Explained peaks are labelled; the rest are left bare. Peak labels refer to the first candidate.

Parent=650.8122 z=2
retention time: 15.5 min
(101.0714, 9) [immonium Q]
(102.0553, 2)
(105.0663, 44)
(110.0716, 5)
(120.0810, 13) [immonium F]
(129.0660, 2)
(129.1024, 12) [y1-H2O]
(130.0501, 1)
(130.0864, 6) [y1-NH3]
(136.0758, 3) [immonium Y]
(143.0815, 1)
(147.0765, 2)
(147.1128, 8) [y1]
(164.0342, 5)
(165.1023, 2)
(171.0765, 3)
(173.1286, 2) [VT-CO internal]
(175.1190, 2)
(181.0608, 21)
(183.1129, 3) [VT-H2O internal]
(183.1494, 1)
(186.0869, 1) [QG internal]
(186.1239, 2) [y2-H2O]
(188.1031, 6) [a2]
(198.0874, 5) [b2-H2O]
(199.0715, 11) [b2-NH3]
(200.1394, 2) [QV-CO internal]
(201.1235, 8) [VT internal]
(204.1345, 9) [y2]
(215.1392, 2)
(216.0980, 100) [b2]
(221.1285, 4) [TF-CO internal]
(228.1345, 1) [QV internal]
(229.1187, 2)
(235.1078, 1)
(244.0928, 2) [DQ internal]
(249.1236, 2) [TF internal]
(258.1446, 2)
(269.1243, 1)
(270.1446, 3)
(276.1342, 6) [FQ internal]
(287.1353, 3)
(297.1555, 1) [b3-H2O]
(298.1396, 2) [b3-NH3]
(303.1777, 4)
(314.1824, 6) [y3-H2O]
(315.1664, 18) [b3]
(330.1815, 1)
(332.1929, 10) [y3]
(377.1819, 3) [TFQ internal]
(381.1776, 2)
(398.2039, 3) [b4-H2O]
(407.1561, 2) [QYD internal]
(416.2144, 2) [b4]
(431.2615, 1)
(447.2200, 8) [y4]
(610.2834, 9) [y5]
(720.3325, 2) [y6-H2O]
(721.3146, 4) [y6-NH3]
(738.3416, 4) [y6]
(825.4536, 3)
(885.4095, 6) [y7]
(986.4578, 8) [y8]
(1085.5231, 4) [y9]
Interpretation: SQVTFQYDQGK, confident, 99%
Chemical formula: C57H85N15O20
Theoretical neutral mass: 1299.6095 Da
Matched intensity: 73%
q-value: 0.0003
Protein: S-adenosylmethionine synthase (metK, A0A1Y0P3S4)
Residues: 167-177
Taxon: Vibrio anguillarum

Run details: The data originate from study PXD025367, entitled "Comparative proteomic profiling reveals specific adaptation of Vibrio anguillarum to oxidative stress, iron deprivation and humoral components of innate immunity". The sample comes from Vibrio anguillarum. The protease used was trypsin. Instrument and fragmentation method: Q Exactive, HCD.